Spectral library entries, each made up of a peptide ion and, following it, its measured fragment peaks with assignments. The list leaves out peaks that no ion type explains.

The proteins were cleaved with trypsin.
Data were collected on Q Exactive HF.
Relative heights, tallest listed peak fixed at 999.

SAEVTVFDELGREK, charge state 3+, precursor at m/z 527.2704
[120.081,298] immonium F | [129.102,181] y1-H2O+ | [131.082,999] a2+ | [147.113,72] y1+ | [159.077,643] b2+
[173.092,92] int AE-CO | [173.129,425] int VT-CO | [183.113,204] int VT-H2O | [201.089,145] int AE | [201.123,518] int VT
[211.107,87] int EV-H2O | [229.118,208] int EV | [288.119,242] b3+ | [312.155,231] int EVT-H2O | [330.168,121] int EVT
[423.718,50] y7++ | [488.249,65] y8-H2O++ | [489.279,239] y4+ | [497.254,420] y8++ | [546.787,200] y9++
[597.313,414] y10++ | [602.364,260] y5+ | [646.845,239] y11++ | [702.366,96] y12-H2O++ | [711.369,248] y12++
[731.404,317] y6+ | [846.432,454] y7+ | [975.483,67] y8-H2O+ | [976.474,66] y8-NH3+ | [993.500,907] y8+
[1092.563,125] y9+ | [1093.576,128] y9+ M+1 | [1193.622,172] y10+
P(correct): 99%

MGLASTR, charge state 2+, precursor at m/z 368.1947
[86.097,999] immonium L/I | [104.053,317] immonium M | [112.087,27] immonium R-NH3 | [158.092,38] y1-NH3+ | [175.119,119] y1+
[189.070,126] b2+ | [302.152,32] b3+ | [329.181,34] int GLAS | [359.679,26] p-NH3++ | [363.199,180] y3+
[434.236,180] y4+ | [547.317,46] y5+ | [604.341,159] y6+
P(correct): 95%